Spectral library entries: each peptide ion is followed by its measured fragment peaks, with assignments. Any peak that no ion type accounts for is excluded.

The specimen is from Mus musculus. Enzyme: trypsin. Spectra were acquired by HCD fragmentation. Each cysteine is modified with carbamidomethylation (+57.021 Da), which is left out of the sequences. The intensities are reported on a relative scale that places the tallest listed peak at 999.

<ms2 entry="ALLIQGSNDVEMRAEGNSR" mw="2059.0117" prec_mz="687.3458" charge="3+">
<mzs>761.339 825.369 185.129 298.213 816.858 881.911 157.134 574.778 199.181 816.363 938.453 460.722 433.216 227.175 732.829 175.119 1123.561 242.150 525.244 752.831 411.296 633.295 101.071 689.313 632.291 383.301 752.337 1032.450 873.398 355.235 1124.579</mzs>
<intensities>999 805 707 694 625 518 411 299 259 190 175 154 110 110 108 100 88 74 65 62 60 59 54 49 44 44 44 43 34 33 31</intensities>
<ion>"y14++" "y15++" "b2" "b3" "y15-NH3++" "y16++" "a2" "y10++" "int(LL-CO)" "y15-H2O++" "y17++" "y8++" "y4" "int(LL)" "y13++" "y1" "b11-NH3" "int(IQ)" "y9++" "y14-NH3++" "b4" "y6" "imm(Q)" "y12++" "y11++" "a4" "y14-H2O++" "y9-NH3" "y16-NH3++" "int(LIQ)" "b11-NH3 iso1"</ion>
</ms2>
Conf.: 99%